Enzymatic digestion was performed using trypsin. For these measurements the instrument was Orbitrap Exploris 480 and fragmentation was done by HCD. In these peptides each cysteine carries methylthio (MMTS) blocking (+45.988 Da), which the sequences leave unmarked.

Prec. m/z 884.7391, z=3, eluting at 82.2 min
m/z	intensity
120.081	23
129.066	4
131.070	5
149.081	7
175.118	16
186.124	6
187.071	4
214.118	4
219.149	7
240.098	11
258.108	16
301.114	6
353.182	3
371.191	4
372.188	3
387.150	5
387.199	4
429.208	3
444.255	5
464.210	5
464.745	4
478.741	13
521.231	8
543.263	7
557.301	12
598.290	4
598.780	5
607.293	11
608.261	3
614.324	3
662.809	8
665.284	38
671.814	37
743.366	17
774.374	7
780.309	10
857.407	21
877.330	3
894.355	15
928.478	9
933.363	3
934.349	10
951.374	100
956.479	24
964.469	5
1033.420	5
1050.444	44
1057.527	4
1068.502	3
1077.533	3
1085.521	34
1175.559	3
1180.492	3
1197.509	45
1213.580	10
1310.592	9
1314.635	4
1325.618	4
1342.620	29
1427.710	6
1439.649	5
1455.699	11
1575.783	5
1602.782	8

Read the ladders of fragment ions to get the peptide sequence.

The precursor appears at m/z 884.7391 with charge 3+; its neutral mass is 2651.195 Da.

The y series goes from the C-terminus, and its starting value is water plus a proton (19.018):
y1 175.118: +156.100 = R
y? 464.210: +289.092 = a gap of unknown composition
y? 521.231: +57.021 = G
y? 608.261: +87.030 = S
y? 665.284: +57.023 = G
y? 780.309: +115.025 = D
y? 894.355: +114.046 = N
y? 951.374: +57.019 = G
y? 1050.444: +99.070 = V
y? 1197.509: +147.065 = F
y? 1310.592: +113.083 = L/I
y? 1439.649: +129.057 = E
End of the y ladder to MH+: 1212.55 = a gap of unknown composition

The b-ion series, read from the N-terminus, with a start of 1.007 (one proton):
b? 387.199: +386.192 = a gap of unknown composition
b? 557.301: +170.102 = possibly A + V, or G + L/I
b? 614.324: +57.023 = G
b? 743.366: +129.042 = E
b? 857.407: +114.041 = N
b? 956.479: +99.072 = V
b? 1085.521: +129.042 = E
b? 1213.580: +128.059 = Q
b? 1342.620: +129.040 = E
b? 1455.699: +113.079 = L/I
b? 1602.782: +147.083 = F

These steps get as far as <gap 386.192><gap 170.102>GENVEQELFVGNDGSG<gap 289.092>R, leaving the gaps open. Leu and Ile weigh the same, so both are written L.

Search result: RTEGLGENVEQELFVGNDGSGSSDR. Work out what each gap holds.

386.192: RTE, 386.191 by calculation
170.102: GL, 170.106 by calculation
289.092: SSD, 289.091 by calculation
Whole peptide: calculated 2651.206 Da, measured 2651.195.

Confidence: almost certain, 99%
Fragment annotation: y1 = 175.118, y4 = 464.210, y5 = 521.231, y6 = 608.261, y7 = 665.284, y8 = 780.309, y9 = 894.355, y10 = 951.374, y11 = 1050.444, y12 = 1197.509, y13 = 1310.592, y14 = 1439.649, b3 = 387.199, b5 = 557.301, b6 = 614.324, b7 = 743.366, b7(2+) = 372.188, b8 = 857.407, b8(2+) = 429.208, b9 = 956.479, b9(2+) = 478.741, b10 = 1085.521, b10(2+) = 543.263, b11 = 1213.580, b11(2+) = 607.293, b12 = 1342.620, b12(2+) = 671.814, b13 = 1455.699, b14 = 1602.782, y9-NH3 = 877.330, y10-H2O = 933.363, y10-NH3 = 934.349, y11-NH3 = 1033.420, y12-NH3 = 1180.492, b10-NH3 = 1068.502, b11-H2O(2+) = 598.290, b11-NH3(2+) = 598.780, b12-H2O(2+) = 662.809, a9 = 928.478, a10 = 1057.527, a13 = 1427.710, NV-CO internal = 186.124, EG internal = 187.071, NV internal = 214.118, EQ-H2O internal = 240.098, EQ internal = 258.108, GEN internal = 301.114, QEL-H2O internal = 353.182, QEL internal = 371.191, EQE internal = 387.150, immonium F = 120.081